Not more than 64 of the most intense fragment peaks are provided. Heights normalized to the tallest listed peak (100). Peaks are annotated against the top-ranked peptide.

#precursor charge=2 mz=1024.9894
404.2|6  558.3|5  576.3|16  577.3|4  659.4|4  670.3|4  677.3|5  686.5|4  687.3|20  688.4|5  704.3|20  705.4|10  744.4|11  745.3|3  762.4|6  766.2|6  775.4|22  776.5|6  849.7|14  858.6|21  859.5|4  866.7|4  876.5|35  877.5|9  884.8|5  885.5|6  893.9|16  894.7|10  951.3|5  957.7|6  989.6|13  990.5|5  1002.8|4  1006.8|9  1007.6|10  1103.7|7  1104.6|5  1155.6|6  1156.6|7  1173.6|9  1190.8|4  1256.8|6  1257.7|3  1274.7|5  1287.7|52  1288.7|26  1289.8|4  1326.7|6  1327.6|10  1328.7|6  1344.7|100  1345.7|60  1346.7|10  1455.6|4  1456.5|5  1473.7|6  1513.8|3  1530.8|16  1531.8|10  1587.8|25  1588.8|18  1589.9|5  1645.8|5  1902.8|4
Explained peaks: {"y4": 404.2, "y6 +GD": 576.3, "y7 +Q": 704.3, "y8 +A": 775.4, "y9 +T": 876.5, "y10 +L": 989.6, "y11 +N": 1103.7, "y13 +PS": 1287.7, "y14 +G": 1344.7, "y16 +GW": 1587.8, "y17++ +Q": 858.6, "y18++ +A": 893.9, "b7": 762.4, "b12": 1274.7, "b14 +AQ": 1473.7, "b16 +GD": 1645.8, "b19 +SAV": 1902.8, "y6-H2O": 558.3, "y7-H2O": 686.5, "y14-H2O": 1326.7, "y17-H2O++": 849.7, "b7-H2O": 744.4, "b11-H2O": 1155.6, "b11-NH3": 1156.6, "b14-H2O": 1455.6, "a6": 677.3, "b6-H2O or y7-NH3": 687.3, "b11 or y12-NH3": 1173.6, "b13-H2O or y14-NH3": 1327.6, "y15 or b15": 1530.8, "y6 M+1": 577.3, "y8 M+1": 776.5, "y9 M+1": 877.5, "y10 M+1": 990.5, "y11 M+1": 1104.6, "y13 M+1": 1288.7, "y16 M+1": 1588.8}
Peptide call: FN(+0.98)AQGWGPSNLTAQGDSAVK
ID confidence: 0.95
PTMs: deamidation on N2
Molecular formula: C89H133N25O31
Theoretical neutral mass: 2047.9599 Da
Mass error: +2.1 ppm
Matched intensity: 72%
From protein: Arabinogalactan oligomer / maltooligosaccharide transport system substrate-binding protein (SAMN02745229_03142, A0A1M6BE07)
Protein's organism: Butyrivibrio fibrisolvens
Measured neutral mass: 2047.964 Da
Residues the ladder does not order: F1-N2, G5-W6, P8-S9, G15-D16, S17-V19

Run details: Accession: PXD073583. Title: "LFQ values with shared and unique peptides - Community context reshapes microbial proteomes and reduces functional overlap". Recorded for this sample: medium: YCFA medium. Enzyme used for proteolysis: trypsin. The experiment used CID for fragmentation. Fragment tolerance: 0.5 m/z.